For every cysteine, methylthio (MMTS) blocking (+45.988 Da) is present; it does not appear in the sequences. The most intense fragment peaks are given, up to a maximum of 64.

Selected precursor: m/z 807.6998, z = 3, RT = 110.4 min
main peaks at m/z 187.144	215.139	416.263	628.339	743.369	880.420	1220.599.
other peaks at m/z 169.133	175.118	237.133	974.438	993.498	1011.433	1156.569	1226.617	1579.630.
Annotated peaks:
ion	m/z
y1	175.118
a2	187.144
b2	215.139
y3	416.263
y5	628.339
y6	743.369
y7	880.420
y8	993.498
y16^2	1011.433
y9	1156.569
First choice: TIANFEETDDEYLHDPDLQR
Assignment confidence: probable
Mods: none
Formula: C104H153N27O40
Backbone bonds with an ion: 9 of 19
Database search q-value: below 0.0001
Taxon: Saccharomyces cerevisiae
Neutral mass: 2420.078 Da

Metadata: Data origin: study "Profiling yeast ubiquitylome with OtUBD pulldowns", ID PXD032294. This sample is of Saccharomyces cerevisiae origin. Recorded for this sample: material: whole cell lysate, affinity pulldown eluate; medium: YPD; time: mid-exponential phase. Protease used: trypsin. Spectra from Q Exactive.